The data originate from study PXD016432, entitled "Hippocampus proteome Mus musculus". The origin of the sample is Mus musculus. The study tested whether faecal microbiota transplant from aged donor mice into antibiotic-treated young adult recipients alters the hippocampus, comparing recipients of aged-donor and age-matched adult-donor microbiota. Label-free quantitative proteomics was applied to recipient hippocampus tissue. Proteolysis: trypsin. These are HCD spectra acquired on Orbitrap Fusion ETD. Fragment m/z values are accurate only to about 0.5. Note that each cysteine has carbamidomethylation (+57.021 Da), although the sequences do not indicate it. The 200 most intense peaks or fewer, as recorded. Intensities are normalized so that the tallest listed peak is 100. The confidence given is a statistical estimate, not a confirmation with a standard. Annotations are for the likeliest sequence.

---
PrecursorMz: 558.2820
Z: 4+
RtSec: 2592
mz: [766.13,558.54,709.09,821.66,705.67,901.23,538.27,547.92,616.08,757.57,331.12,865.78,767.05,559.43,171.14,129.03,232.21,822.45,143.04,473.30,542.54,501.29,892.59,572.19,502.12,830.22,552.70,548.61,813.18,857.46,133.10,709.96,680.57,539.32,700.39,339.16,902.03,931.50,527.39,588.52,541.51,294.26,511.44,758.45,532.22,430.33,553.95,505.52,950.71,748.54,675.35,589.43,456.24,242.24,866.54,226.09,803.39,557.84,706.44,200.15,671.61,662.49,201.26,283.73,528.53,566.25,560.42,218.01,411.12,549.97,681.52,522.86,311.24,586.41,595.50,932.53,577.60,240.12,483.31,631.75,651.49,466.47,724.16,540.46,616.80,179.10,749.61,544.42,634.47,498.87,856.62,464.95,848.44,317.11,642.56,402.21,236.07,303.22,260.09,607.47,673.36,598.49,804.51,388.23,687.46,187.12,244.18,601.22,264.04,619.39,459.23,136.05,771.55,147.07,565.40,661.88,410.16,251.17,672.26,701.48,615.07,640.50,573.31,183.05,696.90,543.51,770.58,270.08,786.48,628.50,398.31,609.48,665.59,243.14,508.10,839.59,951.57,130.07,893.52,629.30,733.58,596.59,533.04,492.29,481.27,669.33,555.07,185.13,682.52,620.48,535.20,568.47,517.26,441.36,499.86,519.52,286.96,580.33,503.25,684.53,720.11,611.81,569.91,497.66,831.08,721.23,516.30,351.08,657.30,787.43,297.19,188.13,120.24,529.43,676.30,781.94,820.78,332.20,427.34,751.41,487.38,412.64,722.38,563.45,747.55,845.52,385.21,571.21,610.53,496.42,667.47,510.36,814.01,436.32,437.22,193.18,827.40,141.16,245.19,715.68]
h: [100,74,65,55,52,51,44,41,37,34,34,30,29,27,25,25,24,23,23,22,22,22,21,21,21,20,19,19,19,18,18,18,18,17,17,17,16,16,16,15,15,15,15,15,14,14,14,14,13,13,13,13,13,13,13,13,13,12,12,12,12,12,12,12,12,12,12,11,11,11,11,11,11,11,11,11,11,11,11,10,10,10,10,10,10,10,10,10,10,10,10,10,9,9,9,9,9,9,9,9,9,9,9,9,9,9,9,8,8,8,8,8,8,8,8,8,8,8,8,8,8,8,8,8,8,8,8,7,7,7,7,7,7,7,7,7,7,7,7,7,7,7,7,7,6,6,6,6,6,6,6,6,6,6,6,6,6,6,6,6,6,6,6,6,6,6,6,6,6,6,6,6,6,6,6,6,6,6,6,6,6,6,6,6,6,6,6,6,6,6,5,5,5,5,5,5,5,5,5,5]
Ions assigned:
147.07: y1
171.14: b2
294.26: y2
331.12: b3
538.27: y4
539.32: y4 isotope
572.19: b6
573.31: b6 isotope
616.08: y10++
675.35: y5
676.30: y5 isotope
680.57: y11++
709.09: y12++
766.13: y13++
803.39: y6
901.23: y16++
931.50: y7
932.53: y7 isotope
950.71: y17++
Top candidate: LGCVAAQNGEDAIKQHPFFK
Assignment confidence: firm
Mods: only the fixed ones
Elemental formula: C99H152N28O29S
Precursor mass error: -0.5 ppm
Share of listed intensity explained: 20%
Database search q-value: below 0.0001
Neutral mass: 2229.099 Da
Residues whose order the peaks leave open: L1-G2, D11-I13, P17-F18